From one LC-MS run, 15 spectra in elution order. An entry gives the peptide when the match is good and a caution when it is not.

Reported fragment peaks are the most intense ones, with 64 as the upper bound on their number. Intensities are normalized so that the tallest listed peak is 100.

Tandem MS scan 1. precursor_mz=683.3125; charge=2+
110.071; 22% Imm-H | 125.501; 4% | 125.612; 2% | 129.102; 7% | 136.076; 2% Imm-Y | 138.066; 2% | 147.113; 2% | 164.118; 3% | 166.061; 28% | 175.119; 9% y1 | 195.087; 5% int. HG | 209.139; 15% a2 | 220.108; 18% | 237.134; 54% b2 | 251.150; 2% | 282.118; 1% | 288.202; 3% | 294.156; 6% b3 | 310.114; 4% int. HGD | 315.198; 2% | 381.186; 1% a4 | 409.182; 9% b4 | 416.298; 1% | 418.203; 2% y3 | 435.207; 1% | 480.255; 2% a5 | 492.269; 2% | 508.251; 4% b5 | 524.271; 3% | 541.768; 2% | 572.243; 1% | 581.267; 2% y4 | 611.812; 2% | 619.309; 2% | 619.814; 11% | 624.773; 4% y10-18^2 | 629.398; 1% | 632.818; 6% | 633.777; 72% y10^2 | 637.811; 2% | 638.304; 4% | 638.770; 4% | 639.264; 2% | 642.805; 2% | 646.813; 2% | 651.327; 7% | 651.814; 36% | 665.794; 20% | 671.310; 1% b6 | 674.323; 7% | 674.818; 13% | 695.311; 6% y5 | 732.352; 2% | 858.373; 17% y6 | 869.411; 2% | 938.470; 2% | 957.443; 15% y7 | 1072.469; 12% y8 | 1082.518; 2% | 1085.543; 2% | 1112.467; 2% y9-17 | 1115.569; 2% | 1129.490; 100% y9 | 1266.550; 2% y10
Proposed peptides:
1) VHGDVYNYNER 0.99
Matched intensity: 63%
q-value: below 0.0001

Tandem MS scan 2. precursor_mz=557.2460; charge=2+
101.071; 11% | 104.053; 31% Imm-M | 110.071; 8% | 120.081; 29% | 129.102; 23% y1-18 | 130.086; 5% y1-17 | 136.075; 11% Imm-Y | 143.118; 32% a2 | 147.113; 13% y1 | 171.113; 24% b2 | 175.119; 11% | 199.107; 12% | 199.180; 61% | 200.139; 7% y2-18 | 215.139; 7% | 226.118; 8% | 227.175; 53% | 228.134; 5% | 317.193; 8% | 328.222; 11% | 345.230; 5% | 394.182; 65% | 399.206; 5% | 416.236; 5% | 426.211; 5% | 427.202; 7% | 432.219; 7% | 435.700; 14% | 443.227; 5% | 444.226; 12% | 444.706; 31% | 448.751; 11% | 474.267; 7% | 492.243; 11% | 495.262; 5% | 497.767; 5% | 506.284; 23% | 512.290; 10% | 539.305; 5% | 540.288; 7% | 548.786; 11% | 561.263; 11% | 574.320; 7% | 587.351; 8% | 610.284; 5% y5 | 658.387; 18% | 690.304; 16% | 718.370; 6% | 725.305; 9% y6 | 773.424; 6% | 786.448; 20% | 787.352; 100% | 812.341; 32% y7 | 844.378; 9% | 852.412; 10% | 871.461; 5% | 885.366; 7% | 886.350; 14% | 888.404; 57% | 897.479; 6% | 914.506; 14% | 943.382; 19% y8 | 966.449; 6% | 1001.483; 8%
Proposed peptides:
1) GLMSDDYNAK 0.99
Matched intensity: 21%
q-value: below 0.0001
Looks chimeric with: ILTPEEDAAR [z=2] - 175.12 is y1, 227.18 is b2, 317.19 is y3, 328.22 is b3, 432.22 is y4, 561.26 is y5, 690.30 is y6, 787.35 is y7, 888.40 is y8, 1001.48 is y9

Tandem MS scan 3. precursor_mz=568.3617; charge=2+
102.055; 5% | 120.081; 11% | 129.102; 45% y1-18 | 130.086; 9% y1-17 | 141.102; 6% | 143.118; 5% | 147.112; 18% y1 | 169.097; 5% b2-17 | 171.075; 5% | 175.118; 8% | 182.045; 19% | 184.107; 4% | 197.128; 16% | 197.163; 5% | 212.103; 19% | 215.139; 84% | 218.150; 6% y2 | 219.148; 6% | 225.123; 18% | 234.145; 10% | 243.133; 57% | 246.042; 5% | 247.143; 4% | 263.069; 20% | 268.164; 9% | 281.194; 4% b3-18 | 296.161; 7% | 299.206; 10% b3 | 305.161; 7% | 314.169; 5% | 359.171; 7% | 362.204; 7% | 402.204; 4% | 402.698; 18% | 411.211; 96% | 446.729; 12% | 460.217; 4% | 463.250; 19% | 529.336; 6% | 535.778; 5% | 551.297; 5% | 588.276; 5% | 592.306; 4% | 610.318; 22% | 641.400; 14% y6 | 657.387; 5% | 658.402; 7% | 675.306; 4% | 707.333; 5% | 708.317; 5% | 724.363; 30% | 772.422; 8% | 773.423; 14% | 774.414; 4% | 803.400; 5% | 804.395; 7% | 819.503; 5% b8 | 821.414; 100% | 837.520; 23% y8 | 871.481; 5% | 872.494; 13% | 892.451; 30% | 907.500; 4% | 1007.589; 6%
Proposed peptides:
1) KGLPVPQVVAK 0.90
Matched intensity: 15%
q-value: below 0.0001
Looks chimeric with: ELAPNFTQSK [z=2] - 234.15 is y2, 243.13 is b2, 314.17 is b3, 362.20 is y3, 463.25 is y4, 610.32 is y5, 724.36 is y6, 821.41 is y7, 892.45 is y8

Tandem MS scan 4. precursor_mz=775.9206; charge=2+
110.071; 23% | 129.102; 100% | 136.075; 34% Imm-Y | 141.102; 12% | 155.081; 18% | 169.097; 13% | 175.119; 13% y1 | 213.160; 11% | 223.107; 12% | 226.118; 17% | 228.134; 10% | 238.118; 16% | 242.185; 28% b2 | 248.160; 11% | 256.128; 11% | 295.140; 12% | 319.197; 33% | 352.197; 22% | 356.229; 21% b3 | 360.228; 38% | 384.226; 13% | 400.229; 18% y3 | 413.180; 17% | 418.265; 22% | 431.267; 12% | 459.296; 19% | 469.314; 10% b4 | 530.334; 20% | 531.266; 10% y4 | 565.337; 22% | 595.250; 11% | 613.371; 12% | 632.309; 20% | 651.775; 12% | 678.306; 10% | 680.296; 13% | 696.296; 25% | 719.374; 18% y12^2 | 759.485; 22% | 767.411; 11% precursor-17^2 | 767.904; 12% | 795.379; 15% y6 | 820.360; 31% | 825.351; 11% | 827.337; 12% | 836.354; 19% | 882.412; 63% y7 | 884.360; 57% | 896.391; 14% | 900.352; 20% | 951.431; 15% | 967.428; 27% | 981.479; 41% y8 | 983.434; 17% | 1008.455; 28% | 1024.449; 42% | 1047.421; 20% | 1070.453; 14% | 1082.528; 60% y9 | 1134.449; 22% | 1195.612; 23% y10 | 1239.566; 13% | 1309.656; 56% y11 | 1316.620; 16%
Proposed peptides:
1) LKNLTVSYTMPQR 0.99
Matched intensity: 30%
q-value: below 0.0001
Looks chimeric with: TLHPDNM[Oxidation]AAGPASYGMTDTM[Oxidation]GR [z=3] - 352.20 is b3, 595.25 is y5, 696.30 is y6, 825.35 is b7, 827.34 is y7, 884.36 is y8, 896.39 is b8, 967.43 is b9, 1024.45 is b10, 1047.42 is y9, 1134.45 is y10

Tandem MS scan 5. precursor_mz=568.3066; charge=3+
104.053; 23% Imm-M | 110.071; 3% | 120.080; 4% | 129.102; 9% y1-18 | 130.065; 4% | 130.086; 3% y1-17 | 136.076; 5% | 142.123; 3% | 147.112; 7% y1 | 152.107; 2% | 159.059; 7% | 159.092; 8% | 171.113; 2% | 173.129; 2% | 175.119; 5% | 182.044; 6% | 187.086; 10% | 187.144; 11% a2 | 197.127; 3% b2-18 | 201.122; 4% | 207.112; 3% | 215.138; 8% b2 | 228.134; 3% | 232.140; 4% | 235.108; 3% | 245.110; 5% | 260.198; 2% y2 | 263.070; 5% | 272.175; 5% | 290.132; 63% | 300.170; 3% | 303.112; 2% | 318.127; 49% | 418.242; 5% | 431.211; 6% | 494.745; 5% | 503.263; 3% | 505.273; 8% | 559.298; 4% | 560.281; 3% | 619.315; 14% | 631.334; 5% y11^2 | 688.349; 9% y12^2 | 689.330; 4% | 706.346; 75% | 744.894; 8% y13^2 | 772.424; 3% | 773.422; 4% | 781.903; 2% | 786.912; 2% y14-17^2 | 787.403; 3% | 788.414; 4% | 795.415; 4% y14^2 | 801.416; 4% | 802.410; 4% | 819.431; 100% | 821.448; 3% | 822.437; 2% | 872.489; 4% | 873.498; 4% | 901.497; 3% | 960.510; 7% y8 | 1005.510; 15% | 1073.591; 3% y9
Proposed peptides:
1) LTLNGMISQNKNEIK 0.99
Matched intensity: 17%
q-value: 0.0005
Looks chimeric with: MWLSNSSVGR [z=2] - 175.12 is y1, 232.14 is y2, 318.13 is b2, 418.24 is y4, 431.21 is b3, 505.27 is y5, 619.32 is y6, 706.35 is y7, 819.43 is y8, 1005.51 is y9

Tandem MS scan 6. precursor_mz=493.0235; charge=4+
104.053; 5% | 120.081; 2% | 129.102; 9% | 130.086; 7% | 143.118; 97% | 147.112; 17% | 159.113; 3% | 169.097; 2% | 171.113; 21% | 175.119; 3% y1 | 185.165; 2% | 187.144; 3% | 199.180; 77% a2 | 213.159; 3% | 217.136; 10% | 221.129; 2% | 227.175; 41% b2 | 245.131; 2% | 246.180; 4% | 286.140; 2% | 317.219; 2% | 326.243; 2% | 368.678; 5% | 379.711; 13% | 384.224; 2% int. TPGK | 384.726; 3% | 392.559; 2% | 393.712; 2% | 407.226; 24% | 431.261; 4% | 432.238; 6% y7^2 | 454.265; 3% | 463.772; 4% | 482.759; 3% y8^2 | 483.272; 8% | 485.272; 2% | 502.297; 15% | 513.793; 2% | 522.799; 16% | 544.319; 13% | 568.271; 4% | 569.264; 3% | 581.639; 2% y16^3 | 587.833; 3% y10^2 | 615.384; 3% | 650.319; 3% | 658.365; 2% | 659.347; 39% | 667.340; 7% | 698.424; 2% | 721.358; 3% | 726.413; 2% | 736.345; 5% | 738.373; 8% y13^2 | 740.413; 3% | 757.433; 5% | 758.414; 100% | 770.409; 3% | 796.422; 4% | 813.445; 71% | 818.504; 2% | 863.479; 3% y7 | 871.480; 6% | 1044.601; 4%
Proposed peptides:
1) LLPAVGDEPLTPGKDYKR 0.90
Matched intensity: 21%
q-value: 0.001

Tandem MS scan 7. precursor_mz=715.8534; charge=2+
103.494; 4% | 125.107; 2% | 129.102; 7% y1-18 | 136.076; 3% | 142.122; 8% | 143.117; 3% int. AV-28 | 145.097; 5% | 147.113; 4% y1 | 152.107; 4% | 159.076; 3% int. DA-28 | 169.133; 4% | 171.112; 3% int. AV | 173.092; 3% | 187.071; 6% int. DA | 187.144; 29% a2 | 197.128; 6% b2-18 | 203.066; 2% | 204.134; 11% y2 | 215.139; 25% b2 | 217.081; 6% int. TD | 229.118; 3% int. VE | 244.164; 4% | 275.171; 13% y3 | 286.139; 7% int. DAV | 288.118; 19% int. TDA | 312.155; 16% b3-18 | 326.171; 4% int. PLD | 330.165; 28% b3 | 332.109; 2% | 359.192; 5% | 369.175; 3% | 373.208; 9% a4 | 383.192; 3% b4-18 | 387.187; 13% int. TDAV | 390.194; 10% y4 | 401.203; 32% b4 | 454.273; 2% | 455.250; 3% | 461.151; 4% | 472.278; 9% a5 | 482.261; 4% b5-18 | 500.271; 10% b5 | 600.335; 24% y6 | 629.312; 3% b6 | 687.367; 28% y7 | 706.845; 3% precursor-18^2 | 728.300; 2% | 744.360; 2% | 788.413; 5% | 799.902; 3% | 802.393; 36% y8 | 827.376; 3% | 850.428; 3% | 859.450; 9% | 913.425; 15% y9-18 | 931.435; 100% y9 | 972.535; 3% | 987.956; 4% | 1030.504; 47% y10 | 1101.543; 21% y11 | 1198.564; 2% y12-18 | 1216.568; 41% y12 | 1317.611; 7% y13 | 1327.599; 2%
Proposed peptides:
1) LTDAVEDSPLDAGK 0.99
Matched intensity: 87%
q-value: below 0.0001
Looks chimeric with: SDEEIASLAASDPK [z=2] - 203.07 is b2, 244.16 is y2, 332.11 is b3, 359.19 is y3, 461.15 is b4, 788.41 is y8, 859.45 is y9, 972.54 is y10

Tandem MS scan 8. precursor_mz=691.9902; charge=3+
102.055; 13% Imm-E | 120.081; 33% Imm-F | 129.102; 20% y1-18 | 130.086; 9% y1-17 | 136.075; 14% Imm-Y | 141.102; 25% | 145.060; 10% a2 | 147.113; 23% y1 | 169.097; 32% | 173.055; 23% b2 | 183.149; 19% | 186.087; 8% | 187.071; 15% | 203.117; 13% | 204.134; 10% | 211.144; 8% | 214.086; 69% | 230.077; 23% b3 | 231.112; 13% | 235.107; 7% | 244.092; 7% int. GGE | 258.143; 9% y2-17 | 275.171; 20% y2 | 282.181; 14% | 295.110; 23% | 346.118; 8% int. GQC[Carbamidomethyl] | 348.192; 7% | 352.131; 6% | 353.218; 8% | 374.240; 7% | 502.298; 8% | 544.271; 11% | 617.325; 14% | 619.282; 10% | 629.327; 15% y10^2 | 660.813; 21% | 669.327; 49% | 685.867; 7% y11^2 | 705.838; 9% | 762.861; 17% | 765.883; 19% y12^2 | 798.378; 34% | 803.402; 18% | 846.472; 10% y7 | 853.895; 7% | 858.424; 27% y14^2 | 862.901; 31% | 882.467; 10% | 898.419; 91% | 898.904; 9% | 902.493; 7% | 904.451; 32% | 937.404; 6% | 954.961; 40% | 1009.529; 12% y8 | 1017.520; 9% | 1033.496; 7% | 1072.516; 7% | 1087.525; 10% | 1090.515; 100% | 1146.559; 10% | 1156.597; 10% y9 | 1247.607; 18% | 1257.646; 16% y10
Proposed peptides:
1) DGGEGQC[Carbamidomethyl]LTFYTNKDLQK 0.50
2) DGGEGQC[Carbamidomethyl]ITFYTNKDLQK 0.50
Looks chimeric with: FM[Oxidation]GETWDQVQK [z=2] - 295.11 is b2, 352.13 is b3, 374.24 is y3, 502.30 is y4, 617.33 is y5, 803.40 is y6, 904.45 is y7, 1033.50 is y8, 1090.52 is y9

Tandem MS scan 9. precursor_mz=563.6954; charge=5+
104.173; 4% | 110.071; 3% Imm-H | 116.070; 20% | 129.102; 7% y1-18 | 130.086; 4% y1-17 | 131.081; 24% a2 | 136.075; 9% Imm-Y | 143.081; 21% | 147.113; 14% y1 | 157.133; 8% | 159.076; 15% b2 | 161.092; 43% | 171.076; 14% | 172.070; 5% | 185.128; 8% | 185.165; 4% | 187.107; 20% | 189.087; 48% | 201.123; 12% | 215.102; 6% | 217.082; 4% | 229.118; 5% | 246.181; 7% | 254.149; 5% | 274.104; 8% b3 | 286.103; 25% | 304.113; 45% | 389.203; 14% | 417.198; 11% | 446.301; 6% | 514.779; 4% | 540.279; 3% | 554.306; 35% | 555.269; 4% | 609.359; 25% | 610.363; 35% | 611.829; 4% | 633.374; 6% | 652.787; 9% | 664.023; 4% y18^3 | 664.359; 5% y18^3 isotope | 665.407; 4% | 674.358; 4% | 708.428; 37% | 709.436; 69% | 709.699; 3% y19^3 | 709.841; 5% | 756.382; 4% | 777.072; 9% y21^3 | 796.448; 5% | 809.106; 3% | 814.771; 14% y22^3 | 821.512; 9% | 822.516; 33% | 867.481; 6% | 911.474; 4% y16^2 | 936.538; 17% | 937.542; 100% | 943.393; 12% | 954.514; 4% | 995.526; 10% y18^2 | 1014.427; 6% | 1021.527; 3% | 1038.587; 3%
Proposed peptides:
1) SADVLTTHPAGSYALEKDDKDQLVLK 0.90
Matched intensity: 14%
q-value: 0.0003
Looks chimeric with: STDIVYTVVK [z=2] - 189.09 is b2, 246.18 is y2, 304.11 is b3, 417.20 is b4, 609.36 is y5, 708.43 is y6, 821.51 is y7, 936.54 is y8

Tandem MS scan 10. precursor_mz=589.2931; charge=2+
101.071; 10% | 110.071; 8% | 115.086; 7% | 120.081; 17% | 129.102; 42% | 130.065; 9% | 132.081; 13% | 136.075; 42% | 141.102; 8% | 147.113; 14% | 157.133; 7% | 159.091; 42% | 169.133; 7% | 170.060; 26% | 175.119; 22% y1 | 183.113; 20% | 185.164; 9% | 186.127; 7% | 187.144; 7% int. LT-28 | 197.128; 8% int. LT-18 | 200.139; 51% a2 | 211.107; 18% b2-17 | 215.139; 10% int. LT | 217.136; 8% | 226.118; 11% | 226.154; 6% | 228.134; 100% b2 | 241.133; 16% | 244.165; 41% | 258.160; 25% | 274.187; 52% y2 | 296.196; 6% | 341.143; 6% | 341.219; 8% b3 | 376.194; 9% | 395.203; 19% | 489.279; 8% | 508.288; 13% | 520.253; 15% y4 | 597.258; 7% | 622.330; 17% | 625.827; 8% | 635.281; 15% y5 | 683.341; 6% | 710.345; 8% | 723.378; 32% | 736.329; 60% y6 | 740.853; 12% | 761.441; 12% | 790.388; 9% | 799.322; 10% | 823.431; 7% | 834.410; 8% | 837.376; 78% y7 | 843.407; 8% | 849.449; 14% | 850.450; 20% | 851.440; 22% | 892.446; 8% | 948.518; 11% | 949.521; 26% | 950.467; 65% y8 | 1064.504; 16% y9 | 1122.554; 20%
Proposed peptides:
1) LNLTTDMDVR 0.90
Matched intensity: 42%
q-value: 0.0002

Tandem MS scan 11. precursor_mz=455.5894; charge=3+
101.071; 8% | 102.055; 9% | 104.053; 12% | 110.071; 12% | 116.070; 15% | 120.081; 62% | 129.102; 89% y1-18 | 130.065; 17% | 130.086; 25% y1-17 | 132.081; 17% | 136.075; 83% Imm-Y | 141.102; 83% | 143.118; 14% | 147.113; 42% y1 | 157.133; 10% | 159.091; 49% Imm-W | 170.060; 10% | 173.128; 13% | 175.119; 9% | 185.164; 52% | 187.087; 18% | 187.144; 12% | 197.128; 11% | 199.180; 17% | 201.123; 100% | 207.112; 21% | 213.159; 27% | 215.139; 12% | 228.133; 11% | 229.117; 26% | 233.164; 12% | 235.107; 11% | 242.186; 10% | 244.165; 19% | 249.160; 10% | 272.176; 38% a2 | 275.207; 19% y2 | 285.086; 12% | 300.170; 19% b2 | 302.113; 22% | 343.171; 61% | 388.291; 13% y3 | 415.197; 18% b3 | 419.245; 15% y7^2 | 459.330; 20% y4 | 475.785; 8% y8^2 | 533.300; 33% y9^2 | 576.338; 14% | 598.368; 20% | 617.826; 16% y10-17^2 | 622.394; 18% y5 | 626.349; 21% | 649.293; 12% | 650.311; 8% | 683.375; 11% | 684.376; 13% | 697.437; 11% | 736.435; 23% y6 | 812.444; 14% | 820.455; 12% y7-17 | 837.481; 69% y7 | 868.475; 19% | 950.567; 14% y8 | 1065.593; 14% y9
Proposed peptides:
1) LWDITNYALKK 0.99
Matched intensity: 41%
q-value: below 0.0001

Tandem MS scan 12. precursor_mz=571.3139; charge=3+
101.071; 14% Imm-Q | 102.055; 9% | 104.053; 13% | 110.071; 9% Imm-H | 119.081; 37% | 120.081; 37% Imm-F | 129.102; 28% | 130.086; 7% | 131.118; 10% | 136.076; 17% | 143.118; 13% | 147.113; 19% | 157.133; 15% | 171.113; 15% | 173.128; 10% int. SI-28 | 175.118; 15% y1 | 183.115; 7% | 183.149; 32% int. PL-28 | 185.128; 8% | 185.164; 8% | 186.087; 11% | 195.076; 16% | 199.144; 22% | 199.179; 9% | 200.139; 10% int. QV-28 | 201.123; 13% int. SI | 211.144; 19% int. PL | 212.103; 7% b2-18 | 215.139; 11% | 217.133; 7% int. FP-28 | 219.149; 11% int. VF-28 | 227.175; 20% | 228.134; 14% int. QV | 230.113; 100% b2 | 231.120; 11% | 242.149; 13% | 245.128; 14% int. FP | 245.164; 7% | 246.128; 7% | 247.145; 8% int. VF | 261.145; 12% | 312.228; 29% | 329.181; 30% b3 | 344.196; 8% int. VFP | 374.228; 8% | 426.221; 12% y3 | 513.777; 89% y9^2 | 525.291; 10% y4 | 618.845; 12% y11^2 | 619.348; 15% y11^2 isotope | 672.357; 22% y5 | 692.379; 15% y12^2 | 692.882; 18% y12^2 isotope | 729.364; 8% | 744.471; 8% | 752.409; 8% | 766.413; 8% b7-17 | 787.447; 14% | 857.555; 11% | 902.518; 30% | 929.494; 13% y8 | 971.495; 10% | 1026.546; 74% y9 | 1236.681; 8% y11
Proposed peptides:
1) TQVFPLPGSIFVHNR 0.99
Matched intensity: 58%
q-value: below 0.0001

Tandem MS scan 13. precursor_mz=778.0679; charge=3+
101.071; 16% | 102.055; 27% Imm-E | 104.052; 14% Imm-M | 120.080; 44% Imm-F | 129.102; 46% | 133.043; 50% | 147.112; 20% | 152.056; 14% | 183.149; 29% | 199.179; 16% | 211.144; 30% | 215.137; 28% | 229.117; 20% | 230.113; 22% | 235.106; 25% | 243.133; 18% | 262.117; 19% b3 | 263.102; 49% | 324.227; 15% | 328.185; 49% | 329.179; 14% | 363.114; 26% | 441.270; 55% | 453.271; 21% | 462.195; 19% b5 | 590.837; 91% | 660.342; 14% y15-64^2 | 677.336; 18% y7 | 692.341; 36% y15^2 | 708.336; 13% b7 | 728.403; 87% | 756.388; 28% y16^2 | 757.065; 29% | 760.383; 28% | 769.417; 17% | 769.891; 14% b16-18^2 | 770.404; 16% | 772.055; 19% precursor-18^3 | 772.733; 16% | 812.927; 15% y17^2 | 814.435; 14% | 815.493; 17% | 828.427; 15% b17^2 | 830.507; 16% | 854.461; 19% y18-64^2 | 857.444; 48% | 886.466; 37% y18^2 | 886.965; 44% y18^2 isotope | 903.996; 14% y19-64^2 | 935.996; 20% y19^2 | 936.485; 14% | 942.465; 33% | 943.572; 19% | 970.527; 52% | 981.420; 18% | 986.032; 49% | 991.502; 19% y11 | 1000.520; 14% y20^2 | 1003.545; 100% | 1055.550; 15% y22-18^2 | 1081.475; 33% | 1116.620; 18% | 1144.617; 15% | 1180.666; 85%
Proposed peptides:
1) FGGAEVFIKPASHGTGVVAGGAM[Oxidation]R 0.90
Matched intensity: 26%
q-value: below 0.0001

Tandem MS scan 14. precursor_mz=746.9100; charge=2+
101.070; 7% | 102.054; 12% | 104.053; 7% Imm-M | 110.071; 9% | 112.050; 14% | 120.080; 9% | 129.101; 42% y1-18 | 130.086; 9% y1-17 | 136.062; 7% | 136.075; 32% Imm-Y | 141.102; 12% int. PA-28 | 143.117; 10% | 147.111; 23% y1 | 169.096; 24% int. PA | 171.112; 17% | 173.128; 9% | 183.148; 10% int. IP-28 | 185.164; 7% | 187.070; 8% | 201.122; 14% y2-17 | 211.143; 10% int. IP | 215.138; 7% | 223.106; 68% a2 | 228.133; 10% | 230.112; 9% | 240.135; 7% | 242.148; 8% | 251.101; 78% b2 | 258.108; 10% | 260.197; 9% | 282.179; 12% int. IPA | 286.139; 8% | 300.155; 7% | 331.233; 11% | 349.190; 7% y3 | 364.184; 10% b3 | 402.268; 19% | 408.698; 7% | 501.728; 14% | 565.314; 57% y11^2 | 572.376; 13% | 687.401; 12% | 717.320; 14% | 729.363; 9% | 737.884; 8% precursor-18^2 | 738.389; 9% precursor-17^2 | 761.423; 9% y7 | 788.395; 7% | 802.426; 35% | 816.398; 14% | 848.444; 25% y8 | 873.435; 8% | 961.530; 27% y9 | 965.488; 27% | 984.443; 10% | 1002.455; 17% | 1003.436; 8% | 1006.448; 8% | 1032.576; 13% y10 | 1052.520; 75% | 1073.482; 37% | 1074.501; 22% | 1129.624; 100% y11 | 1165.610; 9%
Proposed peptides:
1) SYIPALSALIDMAK 0.99
Matched intensity: 52%
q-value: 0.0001
Looks chimeric with: MKAEEQVADAISYDDAVAALK [z=3] - 260.20 is y2, 331.23 is y3, 402.27 is y4, 572.38 is y6, 687.40 is y7, 717.32 is b6, 802.43 is y8, 965.49 is y9, 1002.46 is b9, 1052.52 is y10, 1073.48 is b10

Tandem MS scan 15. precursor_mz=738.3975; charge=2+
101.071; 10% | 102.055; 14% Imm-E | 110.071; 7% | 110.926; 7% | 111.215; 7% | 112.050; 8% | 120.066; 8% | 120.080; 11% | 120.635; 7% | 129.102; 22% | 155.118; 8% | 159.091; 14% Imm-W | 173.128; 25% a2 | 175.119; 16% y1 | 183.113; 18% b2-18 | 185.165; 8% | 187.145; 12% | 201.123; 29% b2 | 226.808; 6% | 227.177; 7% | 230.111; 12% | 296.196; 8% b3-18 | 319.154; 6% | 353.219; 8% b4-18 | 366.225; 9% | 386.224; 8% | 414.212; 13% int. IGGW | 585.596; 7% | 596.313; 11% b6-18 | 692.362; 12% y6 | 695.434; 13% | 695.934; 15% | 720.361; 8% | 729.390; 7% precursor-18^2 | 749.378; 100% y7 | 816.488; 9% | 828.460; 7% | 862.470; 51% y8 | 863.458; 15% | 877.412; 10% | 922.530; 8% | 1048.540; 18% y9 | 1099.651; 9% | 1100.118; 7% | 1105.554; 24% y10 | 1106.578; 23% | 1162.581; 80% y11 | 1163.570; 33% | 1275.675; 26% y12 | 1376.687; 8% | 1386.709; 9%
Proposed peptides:
1) VTIGGWIGESTTVR 0.99
Matched intensity: 58%
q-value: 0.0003

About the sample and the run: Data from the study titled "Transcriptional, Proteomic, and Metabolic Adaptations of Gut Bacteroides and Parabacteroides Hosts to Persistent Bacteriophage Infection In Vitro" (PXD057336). Pellets and lyophilized supernatants were lysed in SDS/TEAB, reduced with DTT, alkylated with IAA and trypsin-digested on S-Trap columns. 1D nanoLC-MS/MS ran on a 75 cm C18 column with a 140 min gradient on an Orbitrap Exploris 480, top-15 DDA. The enzyme used for digestion was trypsin. Instrument: Orbitrap Exploris 480, HCD.